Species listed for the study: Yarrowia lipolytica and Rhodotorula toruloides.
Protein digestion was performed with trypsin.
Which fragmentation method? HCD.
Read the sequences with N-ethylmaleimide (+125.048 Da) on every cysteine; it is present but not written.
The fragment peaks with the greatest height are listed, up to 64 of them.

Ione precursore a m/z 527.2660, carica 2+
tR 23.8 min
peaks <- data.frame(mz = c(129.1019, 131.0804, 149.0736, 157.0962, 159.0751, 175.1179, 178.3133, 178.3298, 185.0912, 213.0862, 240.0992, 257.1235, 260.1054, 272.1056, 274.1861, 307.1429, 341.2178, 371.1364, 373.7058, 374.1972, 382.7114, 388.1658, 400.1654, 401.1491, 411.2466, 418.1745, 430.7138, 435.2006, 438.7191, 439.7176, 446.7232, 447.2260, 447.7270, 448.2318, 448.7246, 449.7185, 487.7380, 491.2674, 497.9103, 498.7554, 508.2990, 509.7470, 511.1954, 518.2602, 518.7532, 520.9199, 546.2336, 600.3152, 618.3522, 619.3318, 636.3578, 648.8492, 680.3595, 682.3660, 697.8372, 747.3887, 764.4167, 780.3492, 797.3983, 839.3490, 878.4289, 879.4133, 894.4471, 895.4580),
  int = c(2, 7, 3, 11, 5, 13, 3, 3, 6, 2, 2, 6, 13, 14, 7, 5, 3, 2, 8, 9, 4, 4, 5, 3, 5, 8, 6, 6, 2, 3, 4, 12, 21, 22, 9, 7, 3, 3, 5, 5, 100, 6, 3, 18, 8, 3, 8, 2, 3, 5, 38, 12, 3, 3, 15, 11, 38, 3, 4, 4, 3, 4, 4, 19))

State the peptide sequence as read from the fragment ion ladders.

Precursor: m/z 527.2660; charge: 2+; neutral mass: 1052.517 Da.

y ions read from the C-terminal end; the starting point is water plus a proton (19.018):
y1 175.1179: +156.1001 = R
y2 274.1861: +99.0682 = V
y3 411.2466: +137.0605 = H
y4 508.2990: +97.0524 = P
y5 636.3578: +128.0588 = Q
y6 764.4167: +128.0589 = Q
y7 895.4580: +131.0413 = M
End of the y ladder to MH+: 158.07 = a gap (could be A + S, or G + T, in either order)

b ladder (N-terminus first), start = proton (1.007):
b2 159.0751: +158.0678 = a gap (could be A + S, or G + T, in either order)
b4 418.1745: +259.0994 = a gap (could be M + Q, in either order)
b5 546.2336: +128.0591 = Q
b7 780.3492: +234.1156 = a gap (could be A + Y, or F + S, or H + P, in either order)
b8 879.4133: +99.0641 = V
Remaining mass between the last b ion and MH+ - H2O: 156.10 = R

So far the sequence reads [158.0678 Da]MQQPHVR, with masses in place of the unread parts.

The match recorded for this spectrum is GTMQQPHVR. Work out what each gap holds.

Gap 158.0678 -> GT (158.069)
Its calculated mass is 1052.519 Da, and the precursor gives 1052.517.

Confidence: near certain, 99%
Ion assignments: 131.0804 a2 | 159.0751 b2 | 175.1179 y1 | 257.1235 internal QQ | 260.1054 internal MQ | 272.1056 b3-H2O | 274.1861 y2 | 374.1972 y6-NH3^2 | 382.7114 y6^2 | 388.1658 internal MQQ | 400.1654 b4-H2O | 401.1491 b4-NH3 | 411.2466 y3 | 418.1745 b4 | 439.7176 y7-NH3^2 | 448.2318 y7^2 | 491.2674 y4-NH3 | 498.7554 y8^2 | 508.2990 y4 | 518.2602 parent-H2O^2 | 518.7532 parent-NH3^2 | 546.2336 b5 | 619.3318 y5-NH3 | 636.3578 y5 | 747.3887 y6-NH3 | 764.4167 y6 | 780.3492 b7 | 878.4289 y7-NH3 | 879.4133 b8 | 895.4580 y7